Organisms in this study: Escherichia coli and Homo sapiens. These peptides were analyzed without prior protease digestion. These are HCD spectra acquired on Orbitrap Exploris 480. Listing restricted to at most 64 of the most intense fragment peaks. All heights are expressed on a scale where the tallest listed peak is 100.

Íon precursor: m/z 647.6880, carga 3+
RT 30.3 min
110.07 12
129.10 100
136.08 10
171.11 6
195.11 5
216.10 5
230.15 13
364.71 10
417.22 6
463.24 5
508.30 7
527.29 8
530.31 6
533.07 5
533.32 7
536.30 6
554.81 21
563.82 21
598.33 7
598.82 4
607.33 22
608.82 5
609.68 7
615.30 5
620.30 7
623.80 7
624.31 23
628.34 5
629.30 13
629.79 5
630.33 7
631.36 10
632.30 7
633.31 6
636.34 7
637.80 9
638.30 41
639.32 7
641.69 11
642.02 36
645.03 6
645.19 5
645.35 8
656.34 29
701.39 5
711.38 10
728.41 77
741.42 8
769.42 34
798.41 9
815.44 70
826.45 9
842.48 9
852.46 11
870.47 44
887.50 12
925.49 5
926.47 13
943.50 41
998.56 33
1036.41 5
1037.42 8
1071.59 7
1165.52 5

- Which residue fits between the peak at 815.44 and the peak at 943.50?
  A gap of 128.06 fits glutamine (Q), residue mass 128.06.

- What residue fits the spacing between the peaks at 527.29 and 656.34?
  The interval measures 129.05 and matches glutamate (E), residue mass 129.04.

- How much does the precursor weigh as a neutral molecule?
  Result 1940.042 Da; calc: (m/z − 1.00728) × 3.

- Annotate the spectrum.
  QS internal = 216.10 | TK internal = 230.15 | y6^2+ = 364.71 | y3 = 417.22 | y8-18^2+ = 463.24 | b4 = 527.29 | y4 = 530.31 | y9^2+ = 536.30 | b9-18^2+ = 554.81 | b9^2+ = 563.82 | b10^2+ = 607.33 | a5 = 628.34 | y5 = 631.36 | precursor-18^3+ = 641.69 | precursor-17^3+ = 642.02 | b5 = 656.34 | y6-17 = 711.38 | y6 = 728.41 | a6 = 741.42 | b6 = 769.42 | y7-17 = 798.41 | y7 = 815.44 | a7 = 842.48 | b7-18 = 852.46 | b7 = 870.47 | y8-18 = 925.49 | y8-17 = 926.47 | y8 = 943.50 | b8 = 998.56 | y9 = 1071.59

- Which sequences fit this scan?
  {"RLQEEITKQSPTLQRN": 0.99}

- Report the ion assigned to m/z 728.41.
  The signal at m/z 728.41 corresponds to y6, namely the last 6 residues (PTLQRN), charge 1+.